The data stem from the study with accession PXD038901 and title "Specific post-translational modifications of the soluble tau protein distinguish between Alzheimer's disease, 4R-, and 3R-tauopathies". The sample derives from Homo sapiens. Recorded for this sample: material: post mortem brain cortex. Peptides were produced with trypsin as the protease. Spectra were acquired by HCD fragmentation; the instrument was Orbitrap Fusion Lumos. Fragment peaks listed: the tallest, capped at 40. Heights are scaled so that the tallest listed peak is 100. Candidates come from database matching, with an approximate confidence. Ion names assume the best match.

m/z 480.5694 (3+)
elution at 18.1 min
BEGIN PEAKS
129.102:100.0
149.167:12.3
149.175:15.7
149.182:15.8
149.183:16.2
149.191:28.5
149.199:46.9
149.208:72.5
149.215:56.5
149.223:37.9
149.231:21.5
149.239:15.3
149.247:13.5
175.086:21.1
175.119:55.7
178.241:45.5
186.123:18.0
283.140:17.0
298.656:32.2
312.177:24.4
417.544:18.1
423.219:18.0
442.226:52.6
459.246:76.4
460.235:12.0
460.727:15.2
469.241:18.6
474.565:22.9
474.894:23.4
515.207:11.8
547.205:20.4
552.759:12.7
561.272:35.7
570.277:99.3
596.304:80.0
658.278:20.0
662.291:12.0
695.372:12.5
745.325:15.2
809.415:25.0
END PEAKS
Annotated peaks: y1+ (175.119), int(GK) (186.123), b3-H2O+ (283.140), y4++ (298.656), y2+ (312.177), y9+++ (423.219), y10+++ (442.226), y3+ (459.246), y7-NH3++ (460.727), y7++ (469.241), prec-H2O+++ (474.565), prec-NH3+++ (474.894), y8++ (570.277), y4+ (596.304), y5+ (695.372), b6+ (745.325), y6+ (809.415)
What it could be:
1. DGKW[Oxidation]QNVHFHR 90%
Modifications: oxidation on W4
Elemental formula: C64H90N22O17
Monoisotopic mass: 1438.6854 Da
Precursor error: +0.7 ppm
Share of listed intensity explained: 48%
Cleavages seen: 10 of 10
Source protein: Calcium/calmodulin-dependent protein kinase type II subunit delta (CAMK2D, Q13557)
Protein positions: 459-469
Organism: Homo sapiens